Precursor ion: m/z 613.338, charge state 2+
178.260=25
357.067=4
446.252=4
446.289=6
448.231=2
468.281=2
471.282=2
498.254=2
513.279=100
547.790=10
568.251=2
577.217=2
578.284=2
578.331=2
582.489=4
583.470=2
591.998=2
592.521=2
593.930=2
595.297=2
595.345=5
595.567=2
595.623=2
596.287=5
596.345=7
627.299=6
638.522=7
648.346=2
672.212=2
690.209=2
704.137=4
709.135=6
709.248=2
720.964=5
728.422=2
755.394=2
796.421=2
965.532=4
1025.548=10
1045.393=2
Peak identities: y4 at 471.282 | y6 at 728.422 | y9 at 1025.548 | y9++ at 513.279 | b5 at 498.254 | b6 at 627.299 | b7 at 755.394 | b9 at 965.532 | b10++ at 547.790 | EKPI internal at 468.281
Proposed peptide: VTPAEEKPIEI [almost certain]
PTMs: none | Chemical formula: C55H92N12O19 | Monoisotopic mass: 1224.6602 Da | Matched intensity: 54% | From protein: Ribosome biogenesis protein BRX1 homolog (BRIX1, Q8TDN6) | Organism: Homo sapiens | Observed mass: 1224.661 Da | Residues whose order the peaks leave open: V1-T2, P3-E5, P8-I9

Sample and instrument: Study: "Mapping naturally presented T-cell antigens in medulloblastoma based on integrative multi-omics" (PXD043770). Source organism: Homo sapiens. The sample: material: brain tumor tissue; clinical group: medulloblastoma; extract: HLA class I immunoprecipitation (W6/32). Which protease was used? None; the peptides were measured undigested. Note that the data were acquired on Orbitrap Fusion Lumos with CID fragmentation.